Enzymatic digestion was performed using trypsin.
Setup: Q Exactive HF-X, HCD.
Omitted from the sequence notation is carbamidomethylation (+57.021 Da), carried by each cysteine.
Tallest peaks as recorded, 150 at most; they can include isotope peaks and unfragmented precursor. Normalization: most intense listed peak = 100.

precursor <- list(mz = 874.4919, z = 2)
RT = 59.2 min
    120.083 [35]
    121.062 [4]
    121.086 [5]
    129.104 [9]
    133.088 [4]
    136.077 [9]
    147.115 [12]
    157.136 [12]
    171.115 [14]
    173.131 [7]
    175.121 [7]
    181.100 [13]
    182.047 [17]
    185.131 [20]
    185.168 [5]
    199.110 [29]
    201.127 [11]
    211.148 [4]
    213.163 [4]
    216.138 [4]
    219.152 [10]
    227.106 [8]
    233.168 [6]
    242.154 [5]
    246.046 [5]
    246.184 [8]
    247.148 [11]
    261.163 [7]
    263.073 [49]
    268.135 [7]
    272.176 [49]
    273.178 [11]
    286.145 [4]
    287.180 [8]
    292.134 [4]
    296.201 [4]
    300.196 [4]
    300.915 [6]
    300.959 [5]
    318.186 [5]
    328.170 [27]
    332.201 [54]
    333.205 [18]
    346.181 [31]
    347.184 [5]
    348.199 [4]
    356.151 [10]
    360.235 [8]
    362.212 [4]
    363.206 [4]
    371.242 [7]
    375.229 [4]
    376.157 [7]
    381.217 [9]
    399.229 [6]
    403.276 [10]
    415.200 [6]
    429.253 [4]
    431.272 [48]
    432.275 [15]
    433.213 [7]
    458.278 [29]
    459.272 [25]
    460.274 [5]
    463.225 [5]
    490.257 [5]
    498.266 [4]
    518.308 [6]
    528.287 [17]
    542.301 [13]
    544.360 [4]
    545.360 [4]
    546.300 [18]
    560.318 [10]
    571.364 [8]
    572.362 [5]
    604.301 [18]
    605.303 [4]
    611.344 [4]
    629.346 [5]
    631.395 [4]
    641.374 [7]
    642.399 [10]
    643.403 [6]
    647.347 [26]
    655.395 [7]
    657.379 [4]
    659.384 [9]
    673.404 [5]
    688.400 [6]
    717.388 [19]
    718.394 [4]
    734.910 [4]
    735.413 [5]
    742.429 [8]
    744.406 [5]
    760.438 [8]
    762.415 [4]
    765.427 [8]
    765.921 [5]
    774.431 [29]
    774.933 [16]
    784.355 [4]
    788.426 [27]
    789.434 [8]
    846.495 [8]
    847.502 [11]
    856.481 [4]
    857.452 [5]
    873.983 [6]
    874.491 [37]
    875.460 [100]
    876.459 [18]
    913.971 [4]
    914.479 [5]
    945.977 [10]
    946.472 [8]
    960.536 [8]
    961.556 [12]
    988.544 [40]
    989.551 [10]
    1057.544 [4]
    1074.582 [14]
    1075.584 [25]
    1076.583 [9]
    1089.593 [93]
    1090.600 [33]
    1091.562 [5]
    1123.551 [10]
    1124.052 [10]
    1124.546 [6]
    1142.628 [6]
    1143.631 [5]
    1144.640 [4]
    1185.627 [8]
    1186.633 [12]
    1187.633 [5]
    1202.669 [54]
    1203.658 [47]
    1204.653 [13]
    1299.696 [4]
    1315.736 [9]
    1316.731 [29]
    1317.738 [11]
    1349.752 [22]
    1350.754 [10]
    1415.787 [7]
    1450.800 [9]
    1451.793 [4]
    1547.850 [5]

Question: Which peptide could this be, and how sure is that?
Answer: LSPTFITLSAINDEVK 99%

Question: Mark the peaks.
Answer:
m/z 120.083: immonium F
m/z 121.086: immonium F iso1
m/z 129.104: y1-H2O
m/z 147.115: y1
m/z 173.131: a2
m/z 201.127: b2
m/z 246.184: y2
m/z 268.135: int. SPT-H2O
m/z 286.145: int. SPT
m/z 328.170: int. PTF-H2O
m/z 346.181: int. PTF
m/z 347.184: int. PTF iso1
m/z 362.212: int. TFI
m/z 375.229: y3
m/z 381.217: b4-H2O
m/z 399.229: b4
m/z 433.213: int. SPTF
m/z 490.257: y4
m/z 518.308: a5
m/z 528.287: b5-H2O
m/z 546.300: b5
m/z 560.318: int. PTFIT
m/z 604.301: y5
m/z 605.303: y5 iso1
m/z 641.374: b6-H2O
m/z 659.384: b6
m/z 673.404: int. PTFITL
m/z 717.388: y6
m/z 718.394: y6 iso1
m/z 742.429: b7-H2O
m/z 760.438: b7
m/z 765.427: y14-H2O++
m/z 774.431: y14++
m/z 774.933: y14++ iso1
m/z 788.426: y7
m/z 789.434: y7 iso1
m/z 857.452: y8-H2O
m/z 874.491: parent++
m/z 988.544: y9
m/z 989.551: y9 iso1
m/z 1089.593: y10
m/z 1090.600: y10 iso1
m/z 1202.669: y11
m/z 1349.752: y12
m/z 1350.754: y12 iso1
m/z 1450.800: y13
m/z 1451.793: y13 iso1
m/z 1547.850: y14

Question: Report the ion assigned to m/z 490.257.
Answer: For m/z 490.257, the assignment is y4: the last 4 residues (DEVK), charge 1+.

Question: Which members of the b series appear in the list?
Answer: b2, b4, b5, b6 and b7.

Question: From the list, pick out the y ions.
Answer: y1, y2, y3, y4, y5, y6, y7, y9, y10, y11, y12, y13 and y14.

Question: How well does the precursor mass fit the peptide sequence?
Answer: Theoretical m/z = 874.4775, thus error = +16.5 ppm.